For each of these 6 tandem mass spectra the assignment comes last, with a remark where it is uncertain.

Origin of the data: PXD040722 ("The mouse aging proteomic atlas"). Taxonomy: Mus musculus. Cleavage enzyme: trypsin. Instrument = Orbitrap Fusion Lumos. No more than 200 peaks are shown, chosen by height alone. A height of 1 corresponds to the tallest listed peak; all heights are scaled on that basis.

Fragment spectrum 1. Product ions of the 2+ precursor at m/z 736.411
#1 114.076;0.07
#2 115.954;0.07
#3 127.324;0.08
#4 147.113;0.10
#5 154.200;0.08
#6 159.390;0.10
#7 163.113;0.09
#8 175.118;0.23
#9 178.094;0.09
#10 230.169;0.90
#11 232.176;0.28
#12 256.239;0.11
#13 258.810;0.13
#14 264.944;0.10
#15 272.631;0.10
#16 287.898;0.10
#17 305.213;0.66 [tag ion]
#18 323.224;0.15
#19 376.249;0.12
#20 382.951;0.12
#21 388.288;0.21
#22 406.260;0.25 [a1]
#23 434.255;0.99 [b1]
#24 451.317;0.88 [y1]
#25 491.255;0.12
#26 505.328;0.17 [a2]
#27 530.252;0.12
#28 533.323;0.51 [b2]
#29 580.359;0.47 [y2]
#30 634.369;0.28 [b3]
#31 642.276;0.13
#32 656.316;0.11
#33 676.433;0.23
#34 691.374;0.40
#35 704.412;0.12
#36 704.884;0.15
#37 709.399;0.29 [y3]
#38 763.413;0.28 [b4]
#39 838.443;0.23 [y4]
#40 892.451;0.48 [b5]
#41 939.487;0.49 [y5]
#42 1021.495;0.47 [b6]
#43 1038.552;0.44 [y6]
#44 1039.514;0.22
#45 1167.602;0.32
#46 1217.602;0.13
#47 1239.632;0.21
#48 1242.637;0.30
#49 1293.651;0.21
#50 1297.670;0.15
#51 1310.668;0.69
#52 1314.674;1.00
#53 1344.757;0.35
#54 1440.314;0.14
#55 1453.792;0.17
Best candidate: [+304.2071]-EVTEEEK[+304.2071]
Reliability: very high
Not ruled out: none in contention
Molecular formula: C51[13C]14H108N10[15N]4O23
Bond coverage: 6 of 6

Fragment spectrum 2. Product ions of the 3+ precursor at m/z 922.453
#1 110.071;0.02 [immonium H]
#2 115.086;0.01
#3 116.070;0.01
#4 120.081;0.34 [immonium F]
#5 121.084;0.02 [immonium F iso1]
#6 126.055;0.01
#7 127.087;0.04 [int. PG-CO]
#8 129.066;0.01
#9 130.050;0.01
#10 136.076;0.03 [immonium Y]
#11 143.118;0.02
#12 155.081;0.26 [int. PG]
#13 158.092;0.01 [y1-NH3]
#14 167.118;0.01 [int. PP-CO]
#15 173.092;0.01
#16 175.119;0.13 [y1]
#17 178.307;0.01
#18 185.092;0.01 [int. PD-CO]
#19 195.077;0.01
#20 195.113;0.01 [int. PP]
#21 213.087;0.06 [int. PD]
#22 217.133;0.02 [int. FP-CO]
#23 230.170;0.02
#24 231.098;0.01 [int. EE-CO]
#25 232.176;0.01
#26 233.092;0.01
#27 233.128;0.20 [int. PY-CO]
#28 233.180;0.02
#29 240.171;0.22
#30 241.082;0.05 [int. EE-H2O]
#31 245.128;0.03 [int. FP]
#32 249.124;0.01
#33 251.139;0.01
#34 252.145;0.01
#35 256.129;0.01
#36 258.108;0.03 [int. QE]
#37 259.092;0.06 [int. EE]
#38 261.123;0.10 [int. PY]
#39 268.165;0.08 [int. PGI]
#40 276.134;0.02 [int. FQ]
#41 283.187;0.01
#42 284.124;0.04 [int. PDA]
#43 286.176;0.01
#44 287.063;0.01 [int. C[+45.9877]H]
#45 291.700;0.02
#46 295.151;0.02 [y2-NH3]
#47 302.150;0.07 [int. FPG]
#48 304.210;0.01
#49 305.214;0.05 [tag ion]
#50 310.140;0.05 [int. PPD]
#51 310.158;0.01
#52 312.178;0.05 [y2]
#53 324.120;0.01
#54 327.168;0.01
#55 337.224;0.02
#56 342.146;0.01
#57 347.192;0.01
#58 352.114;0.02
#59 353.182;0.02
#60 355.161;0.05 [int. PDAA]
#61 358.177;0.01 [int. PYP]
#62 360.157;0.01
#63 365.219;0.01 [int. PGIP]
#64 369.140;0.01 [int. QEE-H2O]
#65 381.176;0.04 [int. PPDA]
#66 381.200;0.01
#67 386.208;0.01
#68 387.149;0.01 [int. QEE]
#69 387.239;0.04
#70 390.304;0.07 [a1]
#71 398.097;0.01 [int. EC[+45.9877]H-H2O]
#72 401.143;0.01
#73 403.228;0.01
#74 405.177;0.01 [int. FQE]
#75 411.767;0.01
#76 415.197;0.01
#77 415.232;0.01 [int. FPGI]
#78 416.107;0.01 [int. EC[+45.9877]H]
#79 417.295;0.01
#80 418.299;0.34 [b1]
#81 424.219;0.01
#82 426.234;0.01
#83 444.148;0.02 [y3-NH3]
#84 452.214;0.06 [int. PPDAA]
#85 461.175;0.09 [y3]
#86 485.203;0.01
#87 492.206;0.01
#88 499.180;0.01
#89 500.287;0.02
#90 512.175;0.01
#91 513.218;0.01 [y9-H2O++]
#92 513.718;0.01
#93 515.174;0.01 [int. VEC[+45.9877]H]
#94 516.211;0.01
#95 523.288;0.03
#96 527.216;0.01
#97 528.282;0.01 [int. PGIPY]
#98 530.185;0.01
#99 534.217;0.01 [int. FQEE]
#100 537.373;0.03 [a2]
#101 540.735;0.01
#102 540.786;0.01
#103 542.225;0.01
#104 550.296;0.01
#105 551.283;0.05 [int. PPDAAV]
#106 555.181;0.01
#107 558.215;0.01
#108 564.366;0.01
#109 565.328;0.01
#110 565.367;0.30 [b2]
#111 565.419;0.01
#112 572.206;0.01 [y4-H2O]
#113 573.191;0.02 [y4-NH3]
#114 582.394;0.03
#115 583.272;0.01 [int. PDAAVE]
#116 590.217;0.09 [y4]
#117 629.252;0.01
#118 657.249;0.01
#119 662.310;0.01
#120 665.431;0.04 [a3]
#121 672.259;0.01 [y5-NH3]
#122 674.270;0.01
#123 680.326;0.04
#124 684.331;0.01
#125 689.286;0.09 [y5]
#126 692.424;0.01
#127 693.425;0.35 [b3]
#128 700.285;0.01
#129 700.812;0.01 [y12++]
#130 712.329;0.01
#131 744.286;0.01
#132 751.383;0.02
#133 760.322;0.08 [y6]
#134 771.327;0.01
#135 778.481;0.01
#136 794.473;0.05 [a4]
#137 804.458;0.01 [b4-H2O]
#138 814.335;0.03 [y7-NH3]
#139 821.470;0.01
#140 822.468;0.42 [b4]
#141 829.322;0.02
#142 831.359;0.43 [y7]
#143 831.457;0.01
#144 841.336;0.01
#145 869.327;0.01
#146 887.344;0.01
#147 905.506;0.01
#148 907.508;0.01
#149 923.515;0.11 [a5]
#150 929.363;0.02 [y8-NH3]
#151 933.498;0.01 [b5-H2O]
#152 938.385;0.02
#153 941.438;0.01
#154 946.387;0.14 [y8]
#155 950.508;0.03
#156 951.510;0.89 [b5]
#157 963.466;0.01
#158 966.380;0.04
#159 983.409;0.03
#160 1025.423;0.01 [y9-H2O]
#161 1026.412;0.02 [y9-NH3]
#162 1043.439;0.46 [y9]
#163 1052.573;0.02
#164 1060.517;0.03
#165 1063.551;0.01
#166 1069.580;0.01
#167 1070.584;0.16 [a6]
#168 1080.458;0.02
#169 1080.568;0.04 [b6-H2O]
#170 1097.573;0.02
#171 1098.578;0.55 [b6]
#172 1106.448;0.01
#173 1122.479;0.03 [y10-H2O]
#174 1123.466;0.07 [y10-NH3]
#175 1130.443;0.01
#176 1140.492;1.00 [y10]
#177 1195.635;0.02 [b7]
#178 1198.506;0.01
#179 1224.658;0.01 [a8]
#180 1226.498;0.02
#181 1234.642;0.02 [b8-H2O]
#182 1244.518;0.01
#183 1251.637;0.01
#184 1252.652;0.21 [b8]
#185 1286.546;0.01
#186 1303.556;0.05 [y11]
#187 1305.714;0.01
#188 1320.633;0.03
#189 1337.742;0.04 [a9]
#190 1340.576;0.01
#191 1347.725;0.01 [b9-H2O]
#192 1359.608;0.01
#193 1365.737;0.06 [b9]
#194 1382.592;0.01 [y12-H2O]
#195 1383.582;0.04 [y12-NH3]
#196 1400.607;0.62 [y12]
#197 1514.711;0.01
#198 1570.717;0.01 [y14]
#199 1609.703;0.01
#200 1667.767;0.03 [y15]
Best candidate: [+304.2071]-LFQEEFPGIPYPPDAAVEC[+45.9877]HR
Reliability: high
Not ruled out: none in contention

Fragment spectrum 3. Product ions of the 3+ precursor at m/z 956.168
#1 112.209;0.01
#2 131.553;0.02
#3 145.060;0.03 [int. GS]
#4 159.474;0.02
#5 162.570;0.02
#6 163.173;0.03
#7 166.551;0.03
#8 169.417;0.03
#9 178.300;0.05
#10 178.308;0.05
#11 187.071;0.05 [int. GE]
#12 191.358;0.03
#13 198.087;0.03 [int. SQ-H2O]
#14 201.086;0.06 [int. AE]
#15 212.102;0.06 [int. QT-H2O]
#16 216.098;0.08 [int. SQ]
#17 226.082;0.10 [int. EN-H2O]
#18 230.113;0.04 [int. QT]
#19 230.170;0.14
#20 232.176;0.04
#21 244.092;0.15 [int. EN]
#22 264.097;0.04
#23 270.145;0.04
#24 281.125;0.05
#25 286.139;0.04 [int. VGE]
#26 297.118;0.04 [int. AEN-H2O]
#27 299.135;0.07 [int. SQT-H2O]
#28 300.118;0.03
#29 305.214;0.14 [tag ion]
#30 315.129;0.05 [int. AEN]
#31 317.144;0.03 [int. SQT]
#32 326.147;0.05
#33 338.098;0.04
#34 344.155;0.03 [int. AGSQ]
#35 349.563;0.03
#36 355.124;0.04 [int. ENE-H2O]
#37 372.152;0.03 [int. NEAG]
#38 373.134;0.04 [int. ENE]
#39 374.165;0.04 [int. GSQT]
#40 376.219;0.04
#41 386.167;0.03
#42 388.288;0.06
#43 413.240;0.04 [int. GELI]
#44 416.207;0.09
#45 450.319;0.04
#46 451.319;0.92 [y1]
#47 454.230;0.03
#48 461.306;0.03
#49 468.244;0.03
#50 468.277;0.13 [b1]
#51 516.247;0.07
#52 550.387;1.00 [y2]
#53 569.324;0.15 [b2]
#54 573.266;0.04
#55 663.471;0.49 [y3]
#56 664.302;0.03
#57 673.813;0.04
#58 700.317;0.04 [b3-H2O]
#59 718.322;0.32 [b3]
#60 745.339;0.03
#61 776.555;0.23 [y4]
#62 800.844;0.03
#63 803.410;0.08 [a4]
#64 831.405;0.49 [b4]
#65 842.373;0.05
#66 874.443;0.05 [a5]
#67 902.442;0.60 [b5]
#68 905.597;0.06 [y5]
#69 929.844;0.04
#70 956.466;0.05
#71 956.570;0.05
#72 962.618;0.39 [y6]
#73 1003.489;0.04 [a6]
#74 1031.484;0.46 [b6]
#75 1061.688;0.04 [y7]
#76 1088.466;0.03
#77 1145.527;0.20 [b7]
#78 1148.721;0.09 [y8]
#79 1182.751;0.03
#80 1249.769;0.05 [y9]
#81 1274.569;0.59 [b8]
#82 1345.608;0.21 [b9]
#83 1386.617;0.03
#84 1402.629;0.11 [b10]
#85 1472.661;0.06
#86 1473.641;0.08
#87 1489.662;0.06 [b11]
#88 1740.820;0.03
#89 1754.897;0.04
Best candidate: [+304.2071]-YTC[+45.9877]LAENEAGSQTSVGELIVK[+304.2071]
Reliability: high
Not ruled out: none in contention

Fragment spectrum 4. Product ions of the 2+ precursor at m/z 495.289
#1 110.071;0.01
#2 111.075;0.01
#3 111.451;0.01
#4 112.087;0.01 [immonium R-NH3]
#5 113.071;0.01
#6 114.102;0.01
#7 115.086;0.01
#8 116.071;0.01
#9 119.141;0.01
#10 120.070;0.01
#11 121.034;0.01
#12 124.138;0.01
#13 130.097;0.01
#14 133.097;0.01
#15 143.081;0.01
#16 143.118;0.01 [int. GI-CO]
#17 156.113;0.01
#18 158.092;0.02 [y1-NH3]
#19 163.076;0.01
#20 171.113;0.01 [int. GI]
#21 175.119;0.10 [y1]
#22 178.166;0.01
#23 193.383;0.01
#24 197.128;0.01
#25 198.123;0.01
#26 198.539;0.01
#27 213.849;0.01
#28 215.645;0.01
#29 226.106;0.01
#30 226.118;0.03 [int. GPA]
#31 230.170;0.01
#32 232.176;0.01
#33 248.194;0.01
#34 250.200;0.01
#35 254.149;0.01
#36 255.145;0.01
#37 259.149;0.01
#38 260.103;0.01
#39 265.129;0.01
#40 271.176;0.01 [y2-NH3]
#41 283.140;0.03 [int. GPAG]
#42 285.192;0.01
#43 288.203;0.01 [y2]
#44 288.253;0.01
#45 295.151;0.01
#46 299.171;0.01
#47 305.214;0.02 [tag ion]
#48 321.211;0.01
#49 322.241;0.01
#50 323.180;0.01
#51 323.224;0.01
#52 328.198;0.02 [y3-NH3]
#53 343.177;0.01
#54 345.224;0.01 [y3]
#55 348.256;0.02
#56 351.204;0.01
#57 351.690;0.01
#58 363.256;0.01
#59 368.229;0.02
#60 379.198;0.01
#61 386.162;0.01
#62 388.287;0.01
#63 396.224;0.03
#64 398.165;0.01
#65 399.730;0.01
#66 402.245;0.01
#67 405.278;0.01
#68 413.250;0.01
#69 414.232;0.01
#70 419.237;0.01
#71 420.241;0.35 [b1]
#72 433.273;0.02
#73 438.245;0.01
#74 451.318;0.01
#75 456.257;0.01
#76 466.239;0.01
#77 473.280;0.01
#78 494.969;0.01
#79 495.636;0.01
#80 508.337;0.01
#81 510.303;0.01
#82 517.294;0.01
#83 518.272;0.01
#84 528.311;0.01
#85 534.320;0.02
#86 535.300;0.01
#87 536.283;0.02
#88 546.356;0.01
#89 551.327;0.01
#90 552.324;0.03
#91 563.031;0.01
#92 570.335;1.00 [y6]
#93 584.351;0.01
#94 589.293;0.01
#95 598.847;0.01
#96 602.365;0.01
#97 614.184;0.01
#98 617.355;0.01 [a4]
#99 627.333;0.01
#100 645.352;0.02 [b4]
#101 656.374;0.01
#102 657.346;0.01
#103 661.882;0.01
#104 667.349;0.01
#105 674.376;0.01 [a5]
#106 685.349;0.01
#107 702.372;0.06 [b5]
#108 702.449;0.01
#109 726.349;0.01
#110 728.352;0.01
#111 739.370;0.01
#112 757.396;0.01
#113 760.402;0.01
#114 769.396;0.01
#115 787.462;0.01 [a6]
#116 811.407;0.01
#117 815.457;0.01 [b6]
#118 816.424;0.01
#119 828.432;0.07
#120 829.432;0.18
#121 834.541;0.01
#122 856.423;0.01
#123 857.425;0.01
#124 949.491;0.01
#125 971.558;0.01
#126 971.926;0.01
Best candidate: [+304.2071]-DGPAGIR
Reliability: moderate
Not ruled out: [+304.2071]-DGPAGLR (very low)

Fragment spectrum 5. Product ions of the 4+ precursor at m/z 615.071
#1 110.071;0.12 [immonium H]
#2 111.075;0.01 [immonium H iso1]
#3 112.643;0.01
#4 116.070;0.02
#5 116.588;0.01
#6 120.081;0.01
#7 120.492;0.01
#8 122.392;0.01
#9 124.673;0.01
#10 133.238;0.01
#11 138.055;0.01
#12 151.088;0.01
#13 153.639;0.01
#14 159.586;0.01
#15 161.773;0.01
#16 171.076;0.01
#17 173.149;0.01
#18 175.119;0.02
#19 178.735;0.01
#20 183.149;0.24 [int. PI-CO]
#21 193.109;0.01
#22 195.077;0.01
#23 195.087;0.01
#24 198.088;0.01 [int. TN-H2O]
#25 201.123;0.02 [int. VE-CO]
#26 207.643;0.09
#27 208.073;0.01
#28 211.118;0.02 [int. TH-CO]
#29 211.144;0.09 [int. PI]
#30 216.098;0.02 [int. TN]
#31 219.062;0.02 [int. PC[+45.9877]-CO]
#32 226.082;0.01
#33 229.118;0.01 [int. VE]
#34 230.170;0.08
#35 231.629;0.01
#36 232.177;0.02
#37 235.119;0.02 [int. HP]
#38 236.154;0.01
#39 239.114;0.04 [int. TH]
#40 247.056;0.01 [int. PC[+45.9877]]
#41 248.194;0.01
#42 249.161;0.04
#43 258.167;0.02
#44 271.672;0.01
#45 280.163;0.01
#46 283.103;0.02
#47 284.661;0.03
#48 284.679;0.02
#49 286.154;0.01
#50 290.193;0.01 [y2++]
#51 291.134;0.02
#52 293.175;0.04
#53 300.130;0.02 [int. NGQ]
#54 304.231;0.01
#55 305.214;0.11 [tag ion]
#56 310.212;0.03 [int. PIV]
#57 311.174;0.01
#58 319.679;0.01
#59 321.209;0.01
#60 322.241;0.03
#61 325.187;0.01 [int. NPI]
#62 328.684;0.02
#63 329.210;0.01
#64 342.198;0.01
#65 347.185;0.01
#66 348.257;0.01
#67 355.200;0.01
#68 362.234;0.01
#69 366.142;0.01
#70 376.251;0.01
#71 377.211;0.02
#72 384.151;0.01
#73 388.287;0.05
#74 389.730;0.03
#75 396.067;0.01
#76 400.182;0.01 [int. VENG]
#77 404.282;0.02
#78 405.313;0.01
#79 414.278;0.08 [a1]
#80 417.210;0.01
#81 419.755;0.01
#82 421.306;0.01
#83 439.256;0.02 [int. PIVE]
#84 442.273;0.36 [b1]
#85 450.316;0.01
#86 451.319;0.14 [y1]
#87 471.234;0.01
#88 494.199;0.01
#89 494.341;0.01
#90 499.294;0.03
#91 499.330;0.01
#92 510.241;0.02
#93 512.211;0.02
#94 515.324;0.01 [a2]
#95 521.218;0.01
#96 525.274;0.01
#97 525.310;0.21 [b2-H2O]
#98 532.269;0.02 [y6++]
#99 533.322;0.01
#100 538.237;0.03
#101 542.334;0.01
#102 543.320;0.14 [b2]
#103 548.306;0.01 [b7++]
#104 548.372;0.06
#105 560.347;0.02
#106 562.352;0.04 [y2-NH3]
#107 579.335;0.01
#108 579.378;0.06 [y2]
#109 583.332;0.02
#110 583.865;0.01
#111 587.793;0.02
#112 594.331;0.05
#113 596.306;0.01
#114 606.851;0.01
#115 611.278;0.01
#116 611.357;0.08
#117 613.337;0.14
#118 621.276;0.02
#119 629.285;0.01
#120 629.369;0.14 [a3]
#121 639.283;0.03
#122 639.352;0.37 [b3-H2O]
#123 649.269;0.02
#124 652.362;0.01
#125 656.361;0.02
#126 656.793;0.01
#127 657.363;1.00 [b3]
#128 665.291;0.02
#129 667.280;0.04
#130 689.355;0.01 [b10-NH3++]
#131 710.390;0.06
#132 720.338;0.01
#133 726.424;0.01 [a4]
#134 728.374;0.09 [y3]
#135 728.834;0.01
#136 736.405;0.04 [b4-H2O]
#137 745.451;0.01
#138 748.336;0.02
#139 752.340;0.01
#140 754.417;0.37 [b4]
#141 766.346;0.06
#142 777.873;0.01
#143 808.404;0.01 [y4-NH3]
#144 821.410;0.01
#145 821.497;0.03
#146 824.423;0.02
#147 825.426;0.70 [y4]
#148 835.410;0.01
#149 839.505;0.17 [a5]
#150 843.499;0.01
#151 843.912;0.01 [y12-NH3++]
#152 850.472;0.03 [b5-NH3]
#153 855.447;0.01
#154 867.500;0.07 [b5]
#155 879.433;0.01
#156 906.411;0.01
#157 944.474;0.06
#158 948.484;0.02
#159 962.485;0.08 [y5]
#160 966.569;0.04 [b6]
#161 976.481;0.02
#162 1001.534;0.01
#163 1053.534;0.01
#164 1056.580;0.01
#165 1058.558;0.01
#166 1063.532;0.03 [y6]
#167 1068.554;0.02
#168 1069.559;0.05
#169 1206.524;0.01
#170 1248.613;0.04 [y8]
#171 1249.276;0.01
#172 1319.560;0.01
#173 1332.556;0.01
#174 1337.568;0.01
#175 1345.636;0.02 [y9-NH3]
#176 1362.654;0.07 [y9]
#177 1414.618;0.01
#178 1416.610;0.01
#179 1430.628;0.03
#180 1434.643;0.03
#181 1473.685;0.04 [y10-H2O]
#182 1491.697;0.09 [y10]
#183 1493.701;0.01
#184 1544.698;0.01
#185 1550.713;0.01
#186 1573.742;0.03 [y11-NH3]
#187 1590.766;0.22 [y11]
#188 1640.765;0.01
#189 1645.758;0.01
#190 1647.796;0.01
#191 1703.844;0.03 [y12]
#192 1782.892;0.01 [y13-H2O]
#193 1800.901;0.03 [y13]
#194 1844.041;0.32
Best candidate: [+304.2071]-HTNPIVENGQTHPC[+45.9877]QK[+304.2071]
Reliability: high
Not ruled out: none in contention

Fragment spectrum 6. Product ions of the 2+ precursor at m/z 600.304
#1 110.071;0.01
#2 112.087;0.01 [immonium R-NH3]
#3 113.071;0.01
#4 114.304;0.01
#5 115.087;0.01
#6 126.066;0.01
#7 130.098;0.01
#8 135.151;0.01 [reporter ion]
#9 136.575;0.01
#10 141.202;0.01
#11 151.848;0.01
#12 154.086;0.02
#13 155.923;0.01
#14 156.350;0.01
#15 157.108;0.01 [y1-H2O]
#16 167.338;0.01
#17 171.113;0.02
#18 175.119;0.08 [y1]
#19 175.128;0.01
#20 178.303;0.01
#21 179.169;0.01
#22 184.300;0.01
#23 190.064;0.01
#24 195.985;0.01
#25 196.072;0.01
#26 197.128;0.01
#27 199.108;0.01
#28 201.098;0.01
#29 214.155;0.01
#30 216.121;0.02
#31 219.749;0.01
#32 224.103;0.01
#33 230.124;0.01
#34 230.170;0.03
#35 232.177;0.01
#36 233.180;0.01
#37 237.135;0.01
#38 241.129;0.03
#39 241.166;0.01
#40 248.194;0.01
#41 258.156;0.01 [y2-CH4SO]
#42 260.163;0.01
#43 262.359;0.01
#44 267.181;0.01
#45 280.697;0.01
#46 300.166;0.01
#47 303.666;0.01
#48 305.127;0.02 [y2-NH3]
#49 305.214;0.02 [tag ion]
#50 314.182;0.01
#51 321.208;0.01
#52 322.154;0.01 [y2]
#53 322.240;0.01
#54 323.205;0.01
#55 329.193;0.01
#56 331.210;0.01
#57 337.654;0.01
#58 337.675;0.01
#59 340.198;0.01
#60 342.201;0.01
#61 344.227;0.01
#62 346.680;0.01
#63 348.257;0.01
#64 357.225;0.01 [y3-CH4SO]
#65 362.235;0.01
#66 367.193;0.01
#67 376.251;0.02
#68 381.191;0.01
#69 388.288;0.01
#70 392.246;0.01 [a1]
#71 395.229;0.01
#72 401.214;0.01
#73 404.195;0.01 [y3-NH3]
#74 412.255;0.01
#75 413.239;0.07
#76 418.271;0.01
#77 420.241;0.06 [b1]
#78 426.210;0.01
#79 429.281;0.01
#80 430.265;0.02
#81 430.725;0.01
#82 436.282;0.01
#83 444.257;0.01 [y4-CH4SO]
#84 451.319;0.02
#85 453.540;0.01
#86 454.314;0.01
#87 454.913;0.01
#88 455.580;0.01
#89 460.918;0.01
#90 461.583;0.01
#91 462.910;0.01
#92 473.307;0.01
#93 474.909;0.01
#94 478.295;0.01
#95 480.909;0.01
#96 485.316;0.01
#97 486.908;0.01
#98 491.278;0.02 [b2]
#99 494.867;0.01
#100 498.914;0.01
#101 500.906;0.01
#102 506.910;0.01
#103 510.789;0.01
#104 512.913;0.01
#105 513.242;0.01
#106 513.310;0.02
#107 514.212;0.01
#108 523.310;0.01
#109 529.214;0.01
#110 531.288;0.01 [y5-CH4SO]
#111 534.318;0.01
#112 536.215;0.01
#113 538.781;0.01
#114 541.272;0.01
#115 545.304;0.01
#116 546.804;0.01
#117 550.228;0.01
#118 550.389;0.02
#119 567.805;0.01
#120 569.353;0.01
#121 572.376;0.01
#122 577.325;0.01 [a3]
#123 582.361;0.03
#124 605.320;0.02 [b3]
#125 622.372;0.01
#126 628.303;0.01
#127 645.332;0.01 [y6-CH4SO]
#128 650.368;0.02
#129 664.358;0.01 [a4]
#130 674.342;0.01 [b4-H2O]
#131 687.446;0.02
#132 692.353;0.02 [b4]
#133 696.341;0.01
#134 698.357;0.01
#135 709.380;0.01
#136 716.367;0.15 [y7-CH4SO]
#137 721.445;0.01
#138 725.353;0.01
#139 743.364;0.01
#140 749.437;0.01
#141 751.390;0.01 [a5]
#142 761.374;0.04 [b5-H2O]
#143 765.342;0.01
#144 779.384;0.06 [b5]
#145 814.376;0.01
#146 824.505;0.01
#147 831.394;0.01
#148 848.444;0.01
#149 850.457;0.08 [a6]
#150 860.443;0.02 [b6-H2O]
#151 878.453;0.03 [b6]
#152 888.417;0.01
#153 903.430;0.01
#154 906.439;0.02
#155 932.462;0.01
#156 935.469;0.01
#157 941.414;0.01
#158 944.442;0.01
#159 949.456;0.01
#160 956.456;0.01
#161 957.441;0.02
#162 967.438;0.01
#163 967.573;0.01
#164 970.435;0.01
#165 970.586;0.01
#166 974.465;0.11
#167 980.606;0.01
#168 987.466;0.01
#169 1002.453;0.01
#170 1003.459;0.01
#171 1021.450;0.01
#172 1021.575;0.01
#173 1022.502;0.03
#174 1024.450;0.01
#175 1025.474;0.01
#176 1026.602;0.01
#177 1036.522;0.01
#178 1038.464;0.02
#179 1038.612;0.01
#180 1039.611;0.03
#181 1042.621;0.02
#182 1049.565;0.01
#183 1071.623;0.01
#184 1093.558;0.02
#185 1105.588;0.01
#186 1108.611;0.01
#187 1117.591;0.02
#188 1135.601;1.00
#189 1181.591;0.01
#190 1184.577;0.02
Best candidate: [+304.2071]-DANSSVM[+15.9949]R
Reliability: high
Not ruled out: none in contention
Molecular formula: C41[13C]7H83N13[15N]2O18S
Bond coverage: 7 of 7